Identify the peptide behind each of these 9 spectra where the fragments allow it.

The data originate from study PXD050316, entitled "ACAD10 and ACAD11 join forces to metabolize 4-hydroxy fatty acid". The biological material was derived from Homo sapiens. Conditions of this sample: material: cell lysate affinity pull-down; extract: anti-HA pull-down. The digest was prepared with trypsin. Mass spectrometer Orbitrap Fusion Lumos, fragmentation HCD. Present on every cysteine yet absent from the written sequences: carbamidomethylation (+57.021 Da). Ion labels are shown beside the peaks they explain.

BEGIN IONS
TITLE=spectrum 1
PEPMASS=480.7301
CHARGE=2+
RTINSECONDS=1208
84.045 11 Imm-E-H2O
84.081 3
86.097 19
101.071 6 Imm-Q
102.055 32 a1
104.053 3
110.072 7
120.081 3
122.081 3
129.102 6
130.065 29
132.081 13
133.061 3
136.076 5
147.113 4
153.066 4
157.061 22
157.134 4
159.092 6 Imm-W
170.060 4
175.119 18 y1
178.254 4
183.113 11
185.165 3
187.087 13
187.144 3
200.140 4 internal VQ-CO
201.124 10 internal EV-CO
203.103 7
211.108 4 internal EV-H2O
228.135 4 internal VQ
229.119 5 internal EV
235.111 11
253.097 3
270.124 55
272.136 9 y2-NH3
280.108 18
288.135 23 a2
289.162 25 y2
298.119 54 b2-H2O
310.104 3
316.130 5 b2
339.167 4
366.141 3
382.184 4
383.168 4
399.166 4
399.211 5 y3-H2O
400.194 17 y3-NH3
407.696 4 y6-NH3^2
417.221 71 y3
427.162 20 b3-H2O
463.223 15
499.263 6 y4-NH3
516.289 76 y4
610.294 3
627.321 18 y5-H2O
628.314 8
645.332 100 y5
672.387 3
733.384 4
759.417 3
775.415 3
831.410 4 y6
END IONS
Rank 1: EWEVQNR (99%)
Bonds covered: 6 of 6; Order taken from the database: none

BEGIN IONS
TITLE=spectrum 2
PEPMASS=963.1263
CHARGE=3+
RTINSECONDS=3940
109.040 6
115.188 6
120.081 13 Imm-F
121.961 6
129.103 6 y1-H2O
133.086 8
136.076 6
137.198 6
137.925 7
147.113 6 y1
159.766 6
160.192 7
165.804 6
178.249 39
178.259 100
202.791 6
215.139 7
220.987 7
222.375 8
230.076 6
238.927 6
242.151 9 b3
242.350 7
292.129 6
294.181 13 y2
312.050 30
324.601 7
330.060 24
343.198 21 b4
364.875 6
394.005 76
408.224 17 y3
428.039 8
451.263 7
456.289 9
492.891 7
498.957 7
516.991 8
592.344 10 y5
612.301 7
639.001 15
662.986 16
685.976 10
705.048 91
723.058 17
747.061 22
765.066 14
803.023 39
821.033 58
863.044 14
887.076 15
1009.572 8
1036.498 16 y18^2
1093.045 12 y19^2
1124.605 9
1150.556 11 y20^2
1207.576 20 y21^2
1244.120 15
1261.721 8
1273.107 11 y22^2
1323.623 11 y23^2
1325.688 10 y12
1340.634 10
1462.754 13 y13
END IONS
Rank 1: AGLTMNDIDAFEFHEAFSGQ(+0.98)ILANFK (65%)

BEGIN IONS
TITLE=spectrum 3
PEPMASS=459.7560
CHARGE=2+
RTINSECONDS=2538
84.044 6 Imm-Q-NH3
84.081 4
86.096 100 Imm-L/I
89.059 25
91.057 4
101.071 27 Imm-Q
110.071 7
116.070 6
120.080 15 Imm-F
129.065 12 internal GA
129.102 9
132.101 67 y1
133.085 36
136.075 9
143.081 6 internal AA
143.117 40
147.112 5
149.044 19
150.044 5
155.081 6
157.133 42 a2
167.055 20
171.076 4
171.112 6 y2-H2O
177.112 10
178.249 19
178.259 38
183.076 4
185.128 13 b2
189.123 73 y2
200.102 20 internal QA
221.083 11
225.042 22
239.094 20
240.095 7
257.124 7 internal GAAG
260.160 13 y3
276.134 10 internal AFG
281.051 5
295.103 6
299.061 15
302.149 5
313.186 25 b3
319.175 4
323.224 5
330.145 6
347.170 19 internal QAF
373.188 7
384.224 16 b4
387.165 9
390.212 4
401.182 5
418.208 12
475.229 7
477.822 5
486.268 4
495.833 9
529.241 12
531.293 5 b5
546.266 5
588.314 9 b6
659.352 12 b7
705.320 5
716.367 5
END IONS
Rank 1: AIQAFGAAGL (99%)
Bonds covered: 8 of 9; Order taken from the database: A1-I2

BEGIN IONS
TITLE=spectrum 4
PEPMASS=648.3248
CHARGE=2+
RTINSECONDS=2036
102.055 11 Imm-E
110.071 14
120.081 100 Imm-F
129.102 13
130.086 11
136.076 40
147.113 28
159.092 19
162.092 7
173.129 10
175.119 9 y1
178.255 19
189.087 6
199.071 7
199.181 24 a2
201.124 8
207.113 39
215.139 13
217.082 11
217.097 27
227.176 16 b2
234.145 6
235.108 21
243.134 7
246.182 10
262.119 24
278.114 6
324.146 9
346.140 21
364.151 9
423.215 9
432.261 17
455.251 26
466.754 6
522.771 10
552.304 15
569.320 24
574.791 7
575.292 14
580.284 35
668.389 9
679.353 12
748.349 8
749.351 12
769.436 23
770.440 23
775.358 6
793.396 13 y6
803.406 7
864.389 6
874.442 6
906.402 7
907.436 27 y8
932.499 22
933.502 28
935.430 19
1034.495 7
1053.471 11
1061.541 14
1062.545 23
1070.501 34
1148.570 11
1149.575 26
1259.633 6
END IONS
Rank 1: LLCGGERFGER isolated at M+2 (40%)

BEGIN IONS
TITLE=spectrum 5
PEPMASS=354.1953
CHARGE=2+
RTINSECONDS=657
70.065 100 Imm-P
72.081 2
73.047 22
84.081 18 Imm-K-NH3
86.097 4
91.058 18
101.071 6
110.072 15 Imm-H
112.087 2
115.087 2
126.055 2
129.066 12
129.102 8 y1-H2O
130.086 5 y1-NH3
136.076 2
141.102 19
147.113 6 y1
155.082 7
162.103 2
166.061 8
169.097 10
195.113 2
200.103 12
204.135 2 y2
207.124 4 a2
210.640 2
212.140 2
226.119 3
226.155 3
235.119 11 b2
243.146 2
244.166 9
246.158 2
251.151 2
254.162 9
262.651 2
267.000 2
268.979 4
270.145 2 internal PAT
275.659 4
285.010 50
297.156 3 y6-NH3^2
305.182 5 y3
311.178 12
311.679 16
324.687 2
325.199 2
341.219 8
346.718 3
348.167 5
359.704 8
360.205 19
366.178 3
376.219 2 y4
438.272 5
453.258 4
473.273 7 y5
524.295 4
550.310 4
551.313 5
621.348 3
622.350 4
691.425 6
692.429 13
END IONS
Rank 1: PHPATGK (70%)

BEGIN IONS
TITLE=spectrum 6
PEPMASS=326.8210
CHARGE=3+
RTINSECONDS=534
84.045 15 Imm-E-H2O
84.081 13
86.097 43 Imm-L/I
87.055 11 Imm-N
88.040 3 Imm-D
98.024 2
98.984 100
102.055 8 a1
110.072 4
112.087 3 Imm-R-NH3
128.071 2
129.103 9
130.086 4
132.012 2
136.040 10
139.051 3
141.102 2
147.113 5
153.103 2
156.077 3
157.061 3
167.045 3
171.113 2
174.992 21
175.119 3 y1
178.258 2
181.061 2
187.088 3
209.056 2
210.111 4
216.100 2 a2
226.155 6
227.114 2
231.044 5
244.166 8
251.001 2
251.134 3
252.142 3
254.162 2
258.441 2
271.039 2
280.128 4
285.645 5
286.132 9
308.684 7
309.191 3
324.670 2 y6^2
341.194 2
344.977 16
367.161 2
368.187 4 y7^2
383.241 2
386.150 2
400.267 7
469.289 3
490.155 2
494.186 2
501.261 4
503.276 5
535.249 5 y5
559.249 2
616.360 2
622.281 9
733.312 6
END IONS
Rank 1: ENSISDASR (35%)

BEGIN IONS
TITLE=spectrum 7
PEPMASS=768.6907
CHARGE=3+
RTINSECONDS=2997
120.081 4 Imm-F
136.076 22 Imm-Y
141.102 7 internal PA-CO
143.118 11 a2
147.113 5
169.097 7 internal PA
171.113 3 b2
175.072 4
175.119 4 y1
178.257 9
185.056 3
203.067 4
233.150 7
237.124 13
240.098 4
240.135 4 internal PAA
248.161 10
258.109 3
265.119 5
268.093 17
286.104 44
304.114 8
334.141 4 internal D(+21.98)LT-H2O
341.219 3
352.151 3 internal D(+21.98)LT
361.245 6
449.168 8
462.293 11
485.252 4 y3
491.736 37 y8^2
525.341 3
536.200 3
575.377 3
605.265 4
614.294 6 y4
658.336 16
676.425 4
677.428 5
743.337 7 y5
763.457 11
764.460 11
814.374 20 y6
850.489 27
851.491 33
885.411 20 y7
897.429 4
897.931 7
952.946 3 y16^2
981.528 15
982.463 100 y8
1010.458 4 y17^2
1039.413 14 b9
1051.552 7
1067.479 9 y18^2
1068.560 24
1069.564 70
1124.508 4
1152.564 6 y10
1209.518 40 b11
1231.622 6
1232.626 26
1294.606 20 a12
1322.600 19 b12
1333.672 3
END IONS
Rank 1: GINDCDLTQLGIPAAEEYFR plus a sodium ion in place of a proton (+21.982 Da), site not determined (90%)

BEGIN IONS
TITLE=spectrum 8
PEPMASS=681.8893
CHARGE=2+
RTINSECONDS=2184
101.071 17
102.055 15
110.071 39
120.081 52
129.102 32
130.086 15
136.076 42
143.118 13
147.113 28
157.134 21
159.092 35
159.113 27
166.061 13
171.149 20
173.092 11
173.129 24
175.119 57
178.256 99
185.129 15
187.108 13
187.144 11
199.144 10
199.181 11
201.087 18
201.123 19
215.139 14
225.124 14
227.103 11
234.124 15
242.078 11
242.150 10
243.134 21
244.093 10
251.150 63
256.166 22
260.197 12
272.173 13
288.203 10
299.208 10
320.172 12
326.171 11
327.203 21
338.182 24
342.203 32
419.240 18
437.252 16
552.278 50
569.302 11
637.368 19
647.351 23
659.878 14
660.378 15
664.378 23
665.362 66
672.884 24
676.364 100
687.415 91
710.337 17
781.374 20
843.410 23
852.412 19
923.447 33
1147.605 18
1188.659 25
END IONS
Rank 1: no reliable match

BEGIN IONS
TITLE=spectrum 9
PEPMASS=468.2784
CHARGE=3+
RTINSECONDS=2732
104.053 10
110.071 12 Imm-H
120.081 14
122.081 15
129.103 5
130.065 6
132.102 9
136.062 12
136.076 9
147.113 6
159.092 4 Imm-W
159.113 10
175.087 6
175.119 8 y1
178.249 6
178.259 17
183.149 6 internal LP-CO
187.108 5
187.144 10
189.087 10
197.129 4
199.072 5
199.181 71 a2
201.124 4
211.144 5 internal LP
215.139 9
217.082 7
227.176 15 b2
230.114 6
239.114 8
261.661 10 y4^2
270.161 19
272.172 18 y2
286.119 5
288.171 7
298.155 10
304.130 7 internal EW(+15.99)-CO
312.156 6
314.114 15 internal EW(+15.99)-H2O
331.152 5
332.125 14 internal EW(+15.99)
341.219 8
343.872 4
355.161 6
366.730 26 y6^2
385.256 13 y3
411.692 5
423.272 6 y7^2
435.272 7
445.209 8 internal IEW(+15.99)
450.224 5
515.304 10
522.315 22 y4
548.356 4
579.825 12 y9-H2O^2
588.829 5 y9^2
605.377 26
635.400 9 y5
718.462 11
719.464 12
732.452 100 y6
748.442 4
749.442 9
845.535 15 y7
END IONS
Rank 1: LIEW(+15.99)LPLHLPR (75%)